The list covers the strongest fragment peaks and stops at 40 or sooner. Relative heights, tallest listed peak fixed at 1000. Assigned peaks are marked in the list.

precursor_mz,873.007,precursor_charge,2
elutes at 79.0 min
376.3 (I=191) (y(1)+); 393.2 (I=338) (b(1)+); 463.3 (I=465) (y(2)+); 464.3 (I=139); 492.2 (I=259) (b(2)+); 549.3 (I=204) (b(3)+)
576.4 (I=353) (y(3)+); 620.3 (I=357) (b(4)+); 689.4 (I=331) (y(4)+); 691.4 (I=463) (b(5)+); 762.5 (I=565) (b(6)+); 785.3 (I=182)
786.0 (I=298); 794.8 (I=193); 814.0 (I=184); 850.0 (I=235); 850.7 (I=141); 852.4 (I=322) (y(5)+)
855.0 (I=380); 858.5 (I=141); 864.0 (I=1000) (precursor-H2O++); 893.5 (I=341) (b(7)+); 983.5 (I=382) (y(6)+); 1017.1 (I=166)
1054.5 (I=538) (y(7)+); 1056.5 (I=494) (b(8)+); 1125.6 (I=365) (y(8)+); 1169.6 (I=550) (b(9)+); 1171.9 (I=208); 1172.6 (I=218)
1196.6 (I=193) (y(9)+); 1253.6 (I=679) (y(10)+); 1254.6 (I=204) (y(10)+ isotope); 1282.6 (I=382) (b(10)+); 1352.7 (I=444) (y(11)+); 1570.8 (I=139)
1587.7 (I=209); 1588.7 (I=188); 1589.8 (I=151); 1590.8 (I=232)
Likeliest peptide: (+229.16)-YVGAAAMYLISK(+229.16)
ID confidence: confident, 99%
Modifications: a TMT 6/10/11-plex tag on the N-terminus and a TMT 6/10/11-plex tag on K12; Chemical formula: C76[13C]8H135N15[15N]2O20S; Intensity explained: 73%; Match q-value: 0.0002; Protein match: Prostaglandin E synthase 2 (Ptges2, Q8BWM0); Position in protein: 279-290; Measured neutral mass: 1743.999 Da; Order taken from the database: none

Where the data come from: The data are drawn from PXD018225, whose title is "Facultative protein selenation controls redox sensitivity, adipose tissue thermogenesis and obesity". Organism(s): Mus musculus. Proteolytic enzyme: trypsin. Tandem mass spectra were obtained on LTQ Orbitrap Velos by means of CID fragmentation. Fragment tolerance: 0.5 m/z.